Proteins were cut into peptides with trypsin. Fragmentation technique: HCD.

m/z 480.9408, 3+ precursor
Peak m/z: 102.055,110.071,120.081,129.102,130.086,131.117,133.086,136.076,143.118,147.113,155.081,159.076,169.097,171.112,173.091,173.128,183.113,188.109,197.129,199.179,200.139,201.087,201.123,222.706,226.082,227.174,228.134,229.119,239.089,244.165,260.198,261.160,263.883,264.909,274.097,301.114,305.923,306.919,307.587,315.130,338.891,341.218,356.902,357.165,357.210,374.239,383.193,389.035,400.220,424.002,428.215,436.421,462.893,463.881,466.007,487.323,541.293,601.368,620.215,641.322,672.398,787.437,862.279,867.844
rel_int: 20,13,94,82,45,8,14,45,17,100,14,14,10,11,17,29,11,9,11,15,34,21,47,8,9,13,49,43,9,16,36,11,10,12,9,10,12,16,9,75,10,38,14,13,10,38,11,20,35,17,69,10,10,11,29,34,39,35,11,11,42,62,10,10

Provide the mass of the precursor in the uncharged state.
Subtract 1.00728 from the m/z and multiply the result by 3: 1439.801 Da.

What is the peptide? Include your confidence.
AENLLLDANLNIK, 99%

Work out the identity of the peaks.
102.055 (immonium E) | 129.102 (y1-H2O) | 130.086 (y1-NH3) | 147.113 (y1) | 173.091 (a2) | 201.087 (b2) | 244.165 (y4++) | 260.198 (y2) | 301.114 (internal DAN) | 315.130 (b3) | 341.218 (internal NLL) | 357.210 (y3-NH3) | 374.239 (y3) | 400.220 (a4) | 428.215 (b4) | 487.323 (y4) | 541.293 (b5) | 601.368 (y5) | 672.398 (y6) | 787.437 (y7)

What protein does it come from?
Serine/threonine-protein kinase SIK3 (SIK3, Q9Y2K2), residues 191 to 203.

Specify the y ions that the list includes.
y1, y2, y3, y4, y5, y6 and y7.